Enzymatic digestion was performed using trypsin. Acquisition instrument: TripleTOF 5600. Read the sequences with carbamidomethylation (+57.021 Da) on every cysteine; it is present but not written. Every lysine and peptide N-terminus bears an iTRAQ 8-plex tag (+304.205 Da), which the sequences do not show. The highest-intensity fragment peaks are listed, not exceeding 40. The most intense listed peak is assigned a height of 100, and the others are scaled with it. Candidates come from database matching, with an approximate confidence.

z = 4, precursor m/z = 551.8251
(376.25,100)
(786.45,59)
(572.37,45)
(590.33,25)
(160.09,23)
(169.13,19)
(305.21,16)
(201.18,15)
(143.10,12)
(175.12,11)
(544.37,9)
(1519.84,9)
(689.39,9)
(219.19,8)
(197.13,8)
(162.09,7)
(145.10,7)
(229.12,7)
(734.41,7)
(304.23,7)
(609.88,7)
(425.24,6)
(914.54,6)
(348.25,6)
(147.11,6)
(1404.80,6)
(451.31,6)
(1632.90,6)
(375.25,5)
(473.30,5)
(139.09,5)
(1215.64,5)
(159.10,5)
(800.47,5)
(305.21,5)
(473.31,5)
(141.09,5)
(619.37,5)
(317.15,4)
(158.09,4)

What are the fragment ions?
175.12 is y1 +R; 590.33 is y5; 689.39 is y6 +V; 786.45 is y7 +P; 609.88 is y8²⁺ +K; 1404.80 is y10 +AD; 1519.84 is y11 +D; 1632.90 is y12 +I; 376.25 is b1 +A; 473.31 is b2 +P; 572.37 is b3 +V; 800.47 is b5 +ID; 158.09 is y1-NH3; 348.25 is a1; 544.37 is a3; 169.13 is internal-PV-CO; 197.13 is internal-PV; 229.12 is internal-ID; 425.24 is internal-PVID; 619.37 is internal-ADK; 305.21 is intact tag

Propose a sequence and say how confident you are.
APVIDADKPVSSQLR (0.99)

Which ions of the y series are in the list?
y1, y5, y6, y7, y8, y10, y11 and y12.